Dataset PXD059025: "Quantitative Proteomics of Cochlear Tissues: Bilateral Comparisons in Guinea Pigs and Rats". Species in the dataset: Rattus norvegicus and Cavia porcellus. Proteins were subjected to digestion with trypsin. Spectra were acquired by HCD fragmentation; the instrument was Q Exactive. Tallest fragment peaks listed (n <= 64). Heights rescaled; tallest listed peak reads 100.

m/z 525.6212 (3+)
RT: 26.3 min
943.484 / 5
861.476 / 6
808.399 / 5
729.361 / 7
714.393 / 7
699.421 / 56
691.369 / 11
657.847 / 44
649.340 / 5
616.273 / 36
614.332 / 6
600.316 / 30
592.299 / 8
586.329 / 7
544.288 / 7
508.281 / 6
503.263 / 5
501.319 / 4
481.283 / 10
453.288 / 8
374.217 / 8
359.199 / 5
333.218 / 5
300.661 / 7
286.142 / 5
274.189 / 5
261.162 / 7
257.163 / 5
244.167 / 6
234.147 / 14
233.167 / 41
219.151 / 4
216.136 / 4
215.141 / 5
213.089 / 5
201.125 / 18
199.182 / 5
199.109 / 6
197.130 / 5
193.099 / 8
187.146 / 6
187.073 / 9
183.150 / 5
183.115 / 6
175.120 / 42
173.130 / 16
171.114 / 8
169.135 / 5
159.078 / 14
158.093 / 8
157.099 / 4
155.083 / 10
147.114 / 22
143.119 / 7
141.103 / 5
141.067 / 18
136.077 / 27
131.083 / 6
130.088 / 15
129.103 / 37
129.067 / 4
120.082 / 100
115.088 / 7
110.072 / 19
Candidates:
1. FLSAGREDPTQVVR 99%
Modifications: none
Calculated monoisotopic mass: 1573.8213 Da
Intensity explained: 52%
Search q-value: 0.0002
Order not shown by the fragments: A4-R6, E7-D8, P9-T10, Q11-V12
What each peak is:
m/z 175.120: y1
m/z 274.189: y2
m/z 501.319: y4
m/z 699.421: y6
m/z 943.484: y8
m/z 614.332: y11 2+
m/z 657.847: y12 2+
m/z 714.393: y13 2+
m/z 261.162: b2
m/z 158.093: y1-NH3
m/z 257.163: y2-NH3
m/z 649.340: y12-NH3 2+
m/z 233.167: a2
m/z 129.067: int AG
m/z 131.083: int SA-CO
m/z 141.067: int SA-H2O
m/z 159.078: int SA
m/z 171.114: int PT-CO
m/z 173.130: int LS-CO
m/z 183.115: int LS-H2O
m/z 199.109: int PT
m/z 201.125: int LS
m/z 213.089: int DP
m/z 120.082: immonium F